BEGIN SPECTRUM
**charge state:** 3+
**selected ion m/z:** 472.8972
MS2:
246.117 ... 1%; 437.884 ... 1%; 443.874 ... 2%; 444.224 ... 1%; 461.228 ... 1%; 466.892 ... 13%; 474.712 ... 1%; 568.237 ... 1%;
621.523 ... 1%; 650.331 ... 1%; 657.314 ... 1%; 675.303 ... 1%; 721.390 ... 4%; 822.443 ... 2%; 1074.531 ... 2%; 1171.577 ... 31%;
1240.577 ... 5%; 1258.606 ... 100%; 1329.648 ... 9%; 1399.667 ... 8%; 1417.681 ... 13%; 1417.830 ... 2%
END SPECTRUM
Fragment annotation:
721.390  y5
822.443  y6 +T
1074.531  y8 +DH
1171.577  y9 +P
1258.606  y10 +S
1329.648  y11 +A
466.892  parent-H2O+++
Sequence: SASPDHTC[Carbamidomethyl]IK[hydroxyisobutyryl]SK
Reliability: 80%
Could also be: SASPDHTC[Carbamidomethyl]IKSK[hydroxyisobutyryl], 5%
Too few site-determining ions to place the modification firmly.
Protein: Acyl-coenzyme A synthetase ACSM1, mitochondrial (Acsm1, Q91VA0); Residues: 201-212; Protein's organism: Mus musculus; Neutral mass: 1415.670 Da

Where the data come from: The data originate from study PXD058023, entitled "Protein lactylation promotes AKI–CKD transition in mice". The sample material stems from Mus musculus. The sample: material: kidney. The protease used was trypsin. Spectra from timsTOF Pro. Fragment peaks have been charge-reduced to 1+ wherever their charge could be determined.